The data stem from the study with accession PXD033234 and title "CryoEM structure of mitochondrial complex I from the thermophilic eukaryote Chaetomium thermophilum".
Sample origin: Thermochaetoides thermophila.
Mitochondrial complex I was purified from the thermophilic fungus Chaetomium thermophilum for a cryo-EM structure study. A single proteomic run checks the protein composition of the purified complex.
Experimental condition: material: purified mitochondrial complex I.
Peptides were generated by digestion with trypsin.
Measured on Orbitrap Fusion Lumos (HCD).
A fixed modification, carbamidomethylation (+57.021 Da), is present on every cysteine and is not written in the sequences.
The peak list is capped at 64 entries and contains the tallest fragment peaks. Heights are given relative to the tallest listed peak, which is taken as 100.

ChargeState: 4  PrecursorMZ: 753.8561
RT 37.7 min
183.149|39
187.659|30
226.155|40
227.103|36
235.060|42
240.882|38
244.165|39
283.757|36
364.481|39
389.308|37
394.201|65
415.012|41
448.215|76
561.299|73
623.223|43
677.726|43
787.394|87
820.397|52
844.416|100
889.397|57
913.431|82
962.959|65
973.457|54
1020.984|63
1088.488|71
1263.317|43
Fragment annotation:
mz,ion
844.42,y8
787.39,y7
913.43,b15^2+
448.22,y4
561.30,y5
1088.49,y10
394.20,y7^2+
962.96,b16^2+
973.46,y9
820.40,b13^2+
226.16,internal-PK
183.15,a2
227.10,internal-PE
Interpretation: LPKEEDERVLEWDGEVDEGPELEGSR [probable]
Molecular formula: C128H198N34O50
Calculated mass: 3011.3996 Da
Mass error: -1.4 ppm
Share of listed intensity explained: 60%